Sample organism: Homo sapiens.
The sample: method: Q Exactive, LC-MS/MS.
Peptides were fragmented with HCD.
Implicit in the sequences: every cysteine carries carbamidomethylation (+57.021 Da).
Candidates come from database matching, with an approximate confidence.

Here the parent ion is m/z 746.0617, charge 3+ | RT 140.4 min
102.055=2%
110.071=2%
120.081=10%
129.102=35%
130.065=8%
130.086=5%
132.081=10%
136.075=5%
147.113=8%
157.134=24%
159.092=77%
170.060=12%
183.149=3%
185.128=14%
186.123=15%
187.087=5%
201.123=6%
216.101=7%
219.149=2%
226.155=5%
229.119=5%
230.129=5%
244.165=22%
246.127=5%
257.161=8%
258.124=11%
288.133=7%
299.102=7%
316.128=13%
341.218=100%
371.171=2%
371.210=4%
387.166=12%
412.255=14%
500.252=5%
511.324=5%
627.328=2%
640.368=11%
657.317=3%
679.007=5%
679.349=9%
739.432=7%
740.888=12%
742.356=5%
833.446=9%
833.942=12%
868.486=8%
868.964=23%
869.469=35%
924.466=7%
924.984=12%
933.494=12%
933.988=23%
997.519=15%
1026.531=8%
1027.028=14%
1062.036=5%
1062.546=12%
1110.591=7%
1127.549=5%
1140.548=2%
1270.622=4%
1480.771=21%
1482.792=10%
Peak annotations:
147.113: y1
244.165: y2
341.218: y3
412.255: y4
511.324: y5
640.368: y6
739.432: y7
868.486: y8
997.519: y9
1110.591: y10
1270.622: y11
1480.771: y13
740.888: y13(2+)
833.446: y15(2+)
868.964: y16(2+)
933.494: y17(2+)
1026.531: y18(2+)
1062.036: y19(2+)
185.128: b2
371.210: b3
500.252: b4
129.102: y1-H2O
130.086: y1-NH3
226.155: y2-H2O
157.134: a2
186.123: int GK
201.123: int EV-CO
229.119: int EV
230.129: int AW-CO
257.161: int AGK
258.124: int AW
288.133: int WE-CO
316.128: int WE
387.166: int AWE
102.055: Imm-E
159.092: Imm-W
833.942: y15(2+) isotope
869.469: y16(2+) isotope
933.988: y17(2+) isotope
1027.028: y18(2+) isotope
Call: IAWEAGKPLCIEEVEVAPPK (confidence 0.99)
Molecular formula: C102H162N24O30S
Monoisotopic mass: 2235.1609 Da
Error: +1.0 ppm
Share of listed intensity explained: 80%
Bonds covered: 17 of 19
Source protein: All-trans-retinol dehydrogenase [NAD(+)] ADH4 (ADH4, P08319)
Position in protein: 14-33
Organism: Homo sapiens
Measured neutral mass: 2235.163 Da
Residues whose order the peaks leave open: G6-K7, P8-L9